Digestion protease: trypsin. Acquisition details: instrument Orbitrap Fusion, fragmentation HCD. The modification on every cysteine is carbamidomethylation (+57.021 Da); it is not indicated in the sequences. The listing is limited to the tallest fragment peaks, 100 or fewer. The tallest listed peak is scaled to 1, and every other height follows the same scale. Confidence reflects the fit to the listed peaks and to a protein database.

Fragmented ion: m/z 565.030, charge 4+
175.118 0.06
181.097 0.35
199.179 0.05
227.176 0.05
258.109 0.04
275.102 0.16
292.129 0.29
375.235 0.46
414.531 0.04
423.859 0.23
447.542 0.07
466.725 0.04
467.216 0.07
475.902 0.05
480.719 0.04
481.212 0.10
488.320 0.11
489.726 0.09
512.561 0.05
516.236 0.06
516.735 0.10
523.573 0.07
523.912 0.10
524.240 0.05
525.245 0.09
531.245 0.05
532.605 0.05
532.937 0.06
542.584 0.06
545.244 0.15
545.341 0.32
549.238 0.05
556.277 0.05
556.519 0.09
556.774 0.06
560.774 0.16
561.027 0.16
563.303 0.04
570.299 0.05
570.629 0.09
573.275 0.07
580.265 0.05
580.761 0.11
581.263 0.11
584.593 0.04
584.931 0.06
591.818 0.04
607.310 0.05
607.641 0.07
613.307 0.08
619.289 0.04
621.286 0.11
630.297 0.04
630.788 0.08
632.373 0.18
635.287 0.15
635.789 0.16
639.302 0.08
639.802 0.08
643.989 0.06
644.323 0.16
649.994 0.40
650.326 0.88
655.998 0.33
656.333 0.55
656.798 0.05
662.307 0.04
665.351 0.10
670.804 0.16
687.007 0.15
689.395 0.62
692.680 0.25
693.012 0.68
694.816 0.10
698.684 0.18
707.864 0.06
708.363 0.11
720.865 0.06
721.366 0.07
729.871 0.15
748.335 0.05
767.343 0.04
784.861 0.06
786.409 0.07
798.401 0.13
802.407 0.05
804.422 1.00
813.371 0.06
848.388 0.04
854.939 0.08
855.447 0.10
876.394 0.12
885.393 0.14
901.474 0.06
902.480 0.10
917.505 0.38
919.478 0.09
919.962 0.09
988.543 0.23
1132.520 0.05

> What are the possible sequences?
YQQELHEFGHALDGSGISLR [99%]

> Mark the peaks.
175.118 is y1, 258.109 is QE internal, 275.102 is b2-NH3, 292.129 is b2, 375.235 is y3, 423.859 is b10^3+, 447.542 is b11^3+, 488.320 is y4, 523.573 is b13^3+, 523.912 is b13^3+ 13C, 532.605 is y15^3+, 532.937 is y15^3+ 13C, 542.584 is b14^3+, 545.341 is y5, 560.774 is prec-NH3^4+, 561.027 is prec-NH3^4+ 13C, 563.303 is y11^2+, 570.299 is y16^3+, 570.629 is y16^3+ 13C, 591.818 is y12^2+, 613.307 is y17^3+, 632.373 is y6, 635.287 is b10^2+, 635.789 is b10^2+ 13C, 655.998 is y18^3+, 656.333 is y18^3+ 13C, 662.307 is b5, 665.351 is y13^2+, 670.804 is b11^2+, 689.395 is y7, 698.684 is y19^3+, 720.865 is y14-H2O^2+, 721.366 is y14-NH3^2+, 729.871 is y14^2+, 784.861 is b13^2+, 786.409 is y8-H2O, 798.401 is y15^2+, 804.422 is y8, 813.371 is b14^2+, 854.939 is y16^2+, 855.447 is y16^2+ 13C, 876.394 is b16-H2O^2+, 885.393 is b16^2+, 917.505 is y9, 988.543 is y10

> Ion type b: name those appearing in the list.
b2, b5, b10, b11, b13, b14 and b16.

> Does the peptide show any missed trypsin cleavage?
Zero.

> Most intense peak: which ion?
The signal at m/z 804.422 corresponds to y8, namely the last 8 residues (DGSGISLR), charge 1+.